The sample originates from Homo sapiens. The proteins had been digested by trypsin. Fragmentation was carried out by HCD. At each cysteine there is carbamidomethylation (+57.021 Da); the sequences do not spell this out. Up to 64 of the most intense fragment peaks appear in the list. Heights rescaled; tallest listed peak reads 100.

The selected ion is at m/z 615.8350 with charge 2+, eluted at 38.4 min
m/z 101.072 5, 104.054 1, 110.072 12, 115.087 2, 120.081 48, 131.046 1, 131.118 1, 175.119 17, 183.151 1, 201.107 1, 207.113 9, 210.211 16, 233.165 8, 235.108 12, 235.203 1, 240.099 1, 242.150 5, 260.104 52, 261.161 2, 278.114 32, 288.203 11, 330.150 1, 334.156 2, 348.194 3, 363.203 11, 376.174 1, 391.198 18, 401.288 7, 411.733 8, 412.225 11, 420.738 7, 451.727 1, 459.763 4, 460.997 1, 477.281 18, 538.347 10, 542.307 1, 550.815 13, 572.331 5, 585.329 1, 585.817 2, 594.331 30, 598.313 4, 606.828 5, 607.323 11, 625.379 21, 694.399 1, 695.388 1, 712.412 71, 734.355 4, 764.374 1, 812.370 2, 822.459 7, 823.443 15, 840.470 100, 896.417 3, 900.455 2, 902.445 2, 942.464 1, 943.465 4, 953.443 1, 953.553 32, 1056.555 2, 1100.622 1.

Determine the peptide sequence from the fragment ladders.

At charge 2+, a precursor m/z of 615.8350 gives a neutral mass of 1229.655 Da.

y ladder, read from the C-terminal end, beginning with water plus a proton (19.018):
y1 175.119: +156.101 = R
y2 288.203: +113.084 = L/I
y3 401.288: +113.085 = L/I
y4 538.347: +137.059 = H
y5 625.379: +87.032 = S
y6 712.412: +87.033 = S
y7 840.470: +128.058 = Q
y8 953.553: +113.083 = L/I
y9 1100.622: +147.069 = F
From the last y ion up to MH+: 130.04 = S with the terminal +43.01

The b series is read from the N-terminus and starts from a proton (1.007):
b1 131.046: +130.039 = S with the terminal +43.01
b2 278.114: +147.068 = F
b3 391.198: +113.084 = L/I
b? 943.465: +552.267 = a gap of unknown composition
b? 1056.555: +113.090 = L/I
Step from the last b ion to MH+ less water: 156.10 = R

The peptide assignment is [+43.0058]-SFIQSSHLIR, for which the calculated mass is 1229.652 Da. The masses do not tell L from I, so that choice is not read from the ladders.

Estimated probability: 99%
Peak annotations:
101.072: imm(Q)
110.072: imm(H)
120.081: imm(F)
131.046: b1
175.119: y1
233.165: internal-FI-CO
242.150: internal-IQ
260.104: b2-H2O
261.161: internal-FI
278.114: b2
288.203: y2
348.194: y6-NH3²⁺
363.203: a3
391.198: b3
401.288: y3
411.733: y7-H2O²⁺
412.225: y7-NH3²⁺
420.738: y7²⁺
477.281: y8²⁺
538.347: y4
542.307: y9-NH3²⁺
550.815: y9²⁺
606.828: p-H2O²⁺
607.323: p-NH3²⁺
625.379: y5
694.399: y6-H2O
695.388: y6-NH3
712.412: y6
812.370: b7-H2O
822.459: y7-H2O
823.443: y7-NH3
840.470: y7
943.465: b8
953.553: y8
1056.555: b9
1100.622: y9